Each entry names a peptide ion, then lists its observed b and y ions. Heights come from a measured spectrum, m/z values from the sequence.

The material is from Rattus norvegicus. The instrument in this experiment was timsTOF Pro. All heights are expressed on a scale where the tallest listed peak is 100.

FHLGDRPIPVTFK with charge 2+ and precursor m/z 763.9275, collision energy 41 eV
285.135	88	b2
294.181	74	y2
395.229	76	y3
398.219	9	b3
570.267	47	b5
591.350	100	y5
726.368	42	b6
801.487	19	y7
823.421	24	b7
936.505	32	b8
1033.558	36	b9
1132.626	8	b10
1233.674	16	b11
1242.720	35	y11

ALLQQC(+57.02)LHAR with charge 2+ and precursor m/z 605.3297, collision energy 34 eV
246.156	95	y2
298.213	55	b3
383.215	75	y3
426.271	85	b4
496.299	64	y4
554.330	8	b5
656.330	88	y5
784.388	100	y6
912.447	46	y7
1025.531	73	y8
1035.540	57	b9

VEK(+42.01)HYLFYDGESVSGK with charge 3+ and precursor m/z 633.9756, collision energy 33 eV
291.166	32	y3
350.177	31	b5++
390.235	16	y4
399.224	20	b3
406.719	44	b6++
477.267	30	y5
480.253	20	b7++
536.283	26	b4
544.748	33	y10++
601.290	36	y11++
606.309	20	y6
619.298	45	b9++
663.331	49	y7
699.346	74	b5
712.330	23	b11++
751.352	32	y13++
778.358	90	y8
812.430	100	b6
836.404	15	y14++
900.926	23	y15++
941.421	68	y9
959.499	31	b7
1088.490	21	y10
1122.562	3	b8
1201.573	20	y11
1237.589	13	b9
1510.685	7	b12

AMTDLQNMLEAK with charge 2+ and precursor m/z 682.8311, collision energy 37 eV
460.277	100	y4
532.244	67	b5
591.317	75	y5
705.360	42	y6
833.419	39	y7
946.503	81	y8
1162.577	58	y10